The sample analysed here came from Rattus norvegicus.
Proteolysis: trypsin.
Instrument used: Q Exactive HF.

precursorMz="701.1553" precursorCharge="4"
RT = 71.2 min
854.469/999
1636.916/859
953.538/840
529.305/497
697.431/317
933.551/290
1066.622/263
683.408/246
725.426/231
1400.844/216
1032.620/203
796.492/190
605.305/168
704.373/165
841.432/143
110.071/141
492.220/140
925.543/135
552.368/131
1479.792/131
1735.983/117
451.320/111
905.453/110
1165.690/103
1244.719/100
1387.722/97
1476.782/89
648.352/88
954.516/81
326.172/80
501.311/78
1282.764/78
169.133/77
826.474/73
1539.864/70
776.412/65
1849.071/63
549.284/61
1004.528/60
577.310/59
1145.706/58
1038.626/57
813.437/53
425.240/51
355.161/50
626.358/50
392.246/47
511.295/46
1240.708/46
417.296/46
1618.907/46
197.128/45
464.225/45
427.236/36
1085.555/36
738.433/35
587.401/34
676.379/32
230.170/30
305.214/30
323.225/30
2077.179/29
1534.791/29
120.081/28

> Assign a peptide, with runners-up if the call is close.
[+304.2071]-SHPVEVLVPGAEHIVHLMTK[+304.2071] - almost certain

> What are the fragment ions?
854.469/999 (b5)
1636.916/859 (y12)
953.538/840 (b6)
529.305/497 (b2)
697.431/317 (a4)
933.551/290 (y5)
1066.622/263 (b7)
683.408/246 (y3)
725.426/231 (b4)
1400.844/216 (none)
1032.620/203 (y6)
796.492/190 (y4)
605.305/168 (int. PGAEHI)
704.373/165 (none)
841.432/143 (none)
110.071/141 (immonium H)
492.220/140 (int. PGAEH)
925.543/135 (a6)
552.368/131 (y2)
1479.792/131 (none)
1735.983/117 (y13)
451.320/111 (y1)
905.453/110 (none)
1165.690/103 (b8)
1244.719/100 (none)
1387.722/97 (none)
1476.782/89 (none)
648.352/88 (none)
954.516/81 (none)
326.172/80 (int. PVE)
501.311/78 (a2)
1282.764/78 (y8)
169.133/77 (int. PV-CO)
826.474/73 (a5)
1539.864/70 (y11)
776.412/65 (none)
1849.071/63 (y14)
549.284/61 (none)
1004.528/60 (none)
577.310/59 (none)
1145.706/58 (y7)
1038.626/57 (a7)
813.437/53 (none)
425.240/51 (int. PVEV)
355.161/50 (int. PGAE)
626.358/50 (b3)
392.246/47 (b1)
511.295/46 (b2-H2O)
1240.708/46 (none)
417.296/46 (none)
1618.907/46 (y12-H2O)
197.128/45 (int. PV)
464.225/45 (none)
427.236/36 (none)
1085.555/36 (none)
738.433/35 (none)
587.401/34 (none)
676.379/32 (none)
230.170/30 (none)
305.214/30 (intact tag)
323.225/30 (none)
2077.179/29 (y16)
1534.791/29 (none)
120.081/28 (none)